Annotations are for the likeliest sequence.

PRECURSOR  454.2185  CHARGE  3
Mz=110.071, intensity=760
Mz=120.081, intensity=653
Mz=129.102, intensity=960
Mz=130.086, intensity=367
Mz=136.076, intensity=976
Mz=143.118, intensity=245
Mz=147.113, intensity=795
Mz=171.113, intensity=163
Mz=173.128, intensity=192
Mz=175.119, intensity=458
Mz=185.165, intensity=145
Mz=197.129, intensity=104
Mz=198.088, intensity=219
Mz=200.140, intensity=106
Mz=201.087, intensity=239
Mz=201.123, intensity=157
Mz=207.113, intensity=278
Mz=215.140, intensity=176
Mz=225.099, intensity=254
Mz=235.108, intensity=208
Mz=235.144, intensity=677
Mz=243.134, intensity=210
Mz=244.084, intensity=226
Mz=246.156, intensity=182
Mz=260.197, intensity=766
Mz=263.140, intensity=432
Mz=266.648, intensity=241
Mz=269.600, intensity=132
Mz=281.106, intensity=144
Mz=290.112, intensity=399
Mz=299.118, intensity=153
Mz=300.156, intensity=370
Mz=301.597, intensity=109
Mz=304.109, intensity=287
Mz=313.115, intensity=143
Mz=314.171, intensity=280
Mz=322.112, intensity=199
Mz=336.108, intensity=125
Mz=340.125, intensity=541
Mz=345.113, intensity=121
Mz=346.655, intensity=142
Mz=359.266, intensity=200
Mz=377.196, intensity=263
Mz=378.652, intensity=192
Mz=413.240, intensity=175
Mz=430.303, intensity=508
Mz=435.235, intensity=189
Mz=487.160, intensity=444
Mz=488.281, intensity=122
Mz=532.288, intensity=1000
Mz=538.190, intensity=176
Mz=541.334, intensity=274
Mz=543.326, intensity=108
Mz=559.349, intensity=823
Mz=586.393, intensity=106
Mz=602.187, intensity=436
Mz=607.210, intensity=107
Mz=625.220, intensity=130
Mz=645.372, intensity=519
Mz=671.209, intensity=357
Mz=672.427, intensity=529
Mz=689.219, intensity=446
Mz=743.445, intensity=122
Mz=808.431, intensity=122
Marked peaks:
147.113  y1 +K
260.197  y2 +L
359.266  y3 +V
430.303  y4 +A
559.349  y5 +E
672.427  y6 +L
225.099  b2 +HS
340.125  b3 +D
487.160  b4 +M[Oxidation]
244.084  b4^2+
602.187  b5 +D
301.597  b5^2+
689.219  b6 +S
345.113  b6^2+
129.102  y1-H2O
130.086  y1-NH3
541.334  y5-H2O
322.112  b3-H2O
538.190  b5-CH4SO
625.220  b6-CH4SO
671.209  b6-H2O
336.108  b6-H2O^2+
143.118  internal AV-CO
171.113  internal AV
173.128  internal SL-CO
201.087  internal EA
201.123  internal SL
215.140  internal LE-CO
243.134  internal LE
300.156  internal EAV
314.171  internal LEA
413.240  internal LEAV
110.071  imm. H
Sequence: HSDM[Oxidation]DSLEAVLK (confidence 99%)
Calculated mass: 1359.6340 Da
Mass error: -0.3 ppm
Matched intensity: 57%
Bond coverage: 10 of 11
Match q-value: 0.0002
Observed mass: 1359.634 Da
Order not shown by the fragments: H1-S2

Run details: Cleaved with trypsin. MS instrument: Orbitrap Exploris 480 | fragmentation: HCD.